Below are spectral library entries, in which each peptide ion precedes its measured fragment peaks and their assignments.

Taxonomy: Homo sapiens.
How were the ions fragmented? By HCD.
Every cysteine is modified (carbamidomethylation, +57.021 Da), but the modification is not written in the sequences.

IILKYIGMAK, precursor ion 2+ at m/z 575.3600
84.045:8
84.082:36 <imm(K-NH3)>
86.097:100 <imm(L/I)>
104.053:5 <imm(M)>
110.072:7
116.071:2
120.081:20
129.103:81 <y1-H2O>
130.086:13 <y1-NH3>
132.102:3
136.062:2
136.075:13 <imm(Y)>
143.118:2 <int. IG-CO>
147.113:16 <y1>
159.092:3
171.113:8 <int. IG>
173.129:3
175.072:3
182.081:2
185.115:5
187.108:3
197.165:3
199.107:2
199.181:75 <a2>
201.124:8 <y2-NH3>
215.139:2
218.149:12 <y2>
219.134:5
225.160:6
227.176:41 <b2>
240.134:3
242.186:15 <int. LK>
244.213:2
270.181:7
280.166:2
306.166:3
309.182:16
327.167:3
334.177:2 <int. YIG>
340.261:3 <b3>
349.191:2 <y3>
357.213:3
405.246:2
405.732:10 <y7++>
406.211:16 <y4>
426.235:3
426.774:2
462.272:18 <y8++>
518.816:16 <y9++>
519.302:12 <y5>
557.761:2
593.309:3
631.418:2 <b5>
664.351:5
665.367:2
682.359:36 <y6>
706.393:3
777.435:2
810.456:27 <y7>
811.449:8
907.494:3
909.454:7
923.540:52 <y8>
1036.602:6
Estimated confidence: near certain

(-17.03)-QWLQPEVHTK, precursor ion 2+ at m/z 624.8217
129.102:3 <y1-H2O>
130.065:3
131.118:3
136.075:8
143.118:3
147.113:3 <y1>
149.023:3
171.112:3
187.143:3
201.123:13
225.043:3
229.118:17
239.094:11
242.150:16
248.160:8 <y2>
249.160:8
255.019:3
262.085:2
268.979:14
274.187:6
277.154:10
294.952:39
295.102:5
298.118:9 <b2>
300.155:7
329.000:18
350.982:13
352.979:6
366.180:2 <int. EVH>
367.210:2 <y3-H2O>
369.121:3
374.240:2
383.208:10 <a3>
385.220:11 <y3>
406.516:3
410.718:10 <y7-H2O++>
411.204:28 <b3>
463.230:8 <int. PEVH>
484.287:3 <y4>
546.267:3
564.281:2 <int. PEVHT>
587.314:9
607.307:3
613.335:5 <y5>
616.811:2
681.319:2
692.367:9 <y6-H2O>
710.382:100 <y6>
730.337:6
731.330:2
737.841:5
794.441:3
820.426:3 <y7-H2O>
821.420:9 <y7-NH3>
822.892:3
823.404:6
838.442:3 <y7>
843.420:8
871.464:10
970.530:10
1013.541:3
1014.509:2
1142.586:2
1213.603:6
Estimated confidence: near certain

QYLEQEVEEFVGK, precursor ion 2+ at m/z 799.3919
112.192:10
120.081:25 <imm(F)>
124.406:7
134.118:9
136.077:11 <imm(Y)>
156.551:10
183.149:13
201.122:15
204.135:92 <y2>
216.098:33
226.920:11
240.099:14 <int. EQ-H2O>
243.134:60 <int. LE>
258.109:16 <int. EQ>
272.171:32
275.821:12
303.203:49 <y3>
329.181:22
371.190:16 <int. LEQ>
388.184:62 <b3-NH3>
440.428:14
450.269:65 <y4>
517.230:23 <b4-NH3>
523.761:18 <y9-H2O++>
579.321:23 <y5>
591.305:16
618.659:18
638.250:14
708.354:87 <y6>
774.330:30 <b6-NH3>
807.424:76 <y7>
936.466:100 <y8>
988.517:17
1025.556:25
1047.505:51 <y9-NH3>
1064.530:28 <y9>
1065.518:25
1153.613:17
1154.628:27
1193.569:27 <y10>
1266.721:23
Estimated confidence: near certain

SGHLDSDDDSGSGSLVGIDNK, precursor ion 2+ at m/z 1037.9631
129.102:24 <y1-H2O>
143.118:5
147.113:12 <y1>
175.119:6
226.118:8
244.130:9 <y2-NH3>
244.165:12
251.150:12 <int. HL>
254.124:7 <a3>
261.156:43 <y2>
264.109:15 <b3-H2O>
282.120:100 <b3>
323.135:6
327.166:17
341.146:7
355.124:11
359.156:12 <y3-NH3>
366.176:9 <int. HLD>
367.209:16 <a4>
376.182:39 <y3>
385.209:6 <int. VGID>
395.203:25 <b4>
400.183:5 <int. GIDN>
489.266:8 <y4>
510.231:31 <b5>
529.257:9 <y5-NH3>
546.288:74 <y5>
579.255:6 <b6-H2O>
592.237:16
597.264:6 <b6>
610.246:9
628.334:6 <y6-NH3>
645.357:28 <y6>
650.242:6 <b14-H2O++>
659.246:5 <b14++>
681.282:13
712.287:9 <b7>
758.445:6 <y7>
827.321:6 <b8>
902.499:5 <y9>
942.342:17 <b9>
965.944:5 <y19++>
994.514:5
1029.381:10 <b10>
1046.561:6 <y11>
1086.409:8 <b11>
1133.580:12 <y12>
1173.439:7 <b12>
1230.465:8 <b13>
1248.620:6 <y13>
1299.470:11 <b14-H2O>
1317.483:16 <b14>
1363.630:9 <y14>
1402.594:6
1412.558:10 <b15-H2O>
1413.585:5
1430.589:8 <b15>
1529.633:16 <b16>
1530.657:6
1565.712:5 <y16>
1586.646:9 <b17>
1680.722:11 <y17>
1681.722:14 <b18-H2O>
1793.833:7 <y18>
Estimated confidence: near certain